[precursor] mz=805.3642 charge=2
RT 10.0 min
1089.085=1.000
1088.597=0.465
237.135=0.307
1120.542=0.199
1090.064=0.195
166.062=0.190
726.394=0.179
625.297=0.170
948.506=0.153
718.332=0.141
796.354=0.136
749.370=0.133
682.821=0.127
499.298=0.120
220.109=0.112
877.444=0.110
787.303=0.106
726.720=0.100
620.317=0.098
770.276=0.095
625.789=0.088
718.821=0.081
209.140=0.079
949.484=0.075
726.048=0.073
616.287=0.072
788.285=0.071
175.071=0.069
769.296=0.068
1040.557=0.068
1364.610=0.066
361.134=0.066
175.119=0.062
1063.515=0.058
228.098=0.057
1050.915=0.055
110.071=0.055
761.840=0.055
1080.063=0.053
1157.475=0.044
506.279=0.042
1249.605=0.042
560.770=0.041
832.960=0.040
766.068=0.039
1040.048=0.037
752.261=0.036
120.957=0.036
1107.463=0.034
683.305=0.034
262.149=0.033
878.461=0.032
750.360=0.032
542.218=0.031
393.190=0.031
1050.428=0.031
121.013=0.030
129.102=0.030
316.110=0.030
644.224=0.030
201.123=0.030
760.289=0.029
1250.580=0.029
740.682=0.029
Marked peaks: y1 at 175.12 | y2 at 262.15 | y3 at 393.19 | y4 at 506.28 | y5 at 620.32 | y6 at 749.37 | y7 at 877.44 | y8 at 948.51 | y9 at 1063.52 | y10 at 1120.54 | y10 2+ at 560.77 | y11 at 1249.61 | y11 2+ at 625.30 | y12 at 1364.61 | y12 2+ at 682.82 | y13 2+ at 718.33 | y14 2+ at 761.84 | b2 at 175.07 | b4 at 361.13 | y11-H2O 2+ at 616.29 | b3-H2O at 228.10 | b7-H2O at 644.22 | precursor-H2O 2+ at 796.35
Peptide: SSADEGDAKENLMSR 0.99
Share of listed intensity explained: 32%
Backbone bonds with an ion: 14 of 14
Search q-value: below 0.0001
Species: Acididesulfobacillus acetoxydans
Neutral mass: 1608.714 Da
Order taken from the database: none

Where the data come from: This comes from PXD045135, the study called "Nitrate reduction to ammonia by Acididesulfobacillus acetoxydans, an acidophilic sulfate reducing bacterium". Origin (species): Acididesulfobacillus acetoxydans. Experimental condition: strain: DSM 29876; material: cells; medium: anoxic basal medium with glycerol and yeast extract; time: mid-exponential phase; treatment: nitrate as electron acceptor (20 mM nitrate). Digestion: trypsin. How were the spectra acquired? On Orbitrap Exploris 480, using HCD.